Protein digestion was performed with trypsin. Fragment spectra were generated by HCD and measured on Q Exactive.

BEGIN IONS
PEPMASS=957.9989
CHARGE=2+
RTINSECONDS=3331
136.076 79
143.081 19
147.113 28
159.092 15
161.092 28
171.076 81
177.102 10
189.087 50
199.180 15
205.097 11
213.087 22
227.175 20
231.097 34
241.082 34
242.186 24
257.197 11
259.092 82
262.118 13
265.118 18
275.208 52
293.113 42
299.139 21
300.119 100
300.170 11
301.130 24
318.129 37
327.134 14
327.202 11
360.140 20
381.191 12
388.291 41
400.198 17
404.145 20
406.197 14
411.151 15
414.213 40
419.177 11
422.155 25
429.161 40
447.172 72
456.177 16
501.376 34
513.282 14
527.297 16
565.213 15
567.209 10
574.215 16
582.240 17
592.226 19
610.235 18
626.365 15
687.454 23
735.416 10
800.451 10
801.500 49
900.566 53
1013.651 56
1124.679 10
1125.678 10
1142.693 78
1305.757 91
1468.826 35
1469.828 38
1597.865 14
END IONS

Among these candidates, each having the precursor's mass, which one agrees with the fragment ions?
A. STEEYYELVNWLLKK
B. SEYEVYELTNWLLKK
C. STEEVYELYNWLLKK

A, sequence STEEYYELVNWLLKK. b and y ions that find a matching peak: 16 for A, 6 for B and 11 for C.

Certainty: very high, 99%
Fragment ions:
- b3-H2O, 300.119
- y10, 1305.757
- internal EE, 259.092
- b2-H2O, 171.076
- Imm-Y, 136.076
- y9, 1142.693
- b4, 447.172
- y8, 1013.651
- y7, 900.566
- y2, 275.208
- b2, 189.087
- y6, 801.500
- internal EY, 293.113
- y3, 388.291
- b4-H2O, 429.161
- internal NWL, 414.213
- y11 isotope, 1469.828
- b3, 318.129
- y11, 1468.826
- internal TE, 231.097
- y4, 501.376
- internal EE-H2O, 241.082
- y1, 147.113
- a2, 161.092
- internal EEY, 422.155
- internal NW, 301.130
- internal LK, 242.186
- y5, 687.454
- internal TE-H2O, 213.087
- internal YY-CO, 299.139
- internal LL, 227.175
- internal TEE, 360.140
- internal EEY-H2O, 404.145
- b5-H2O, 592.226
- b5, 610.235
- internal EY-CO, 265.118
- internal VNW, 400.198
- a5, 582.240
- internal NWLL, 527.297
- internal EYY, 456.177
- internal LL-CO, 199.180
- Imm-W, 159.092
- internal YY, 327.134
- internal LVNW, 513.282
- y12, 1597.865
- internal YEL, 406.197
- internal WL, 300.170
- y2-H2O, 257.197
- internal LVN, 327.202
- a4, 419.177
- y9-H2O isotope, 1125.678
- y9-H2O, 1124.679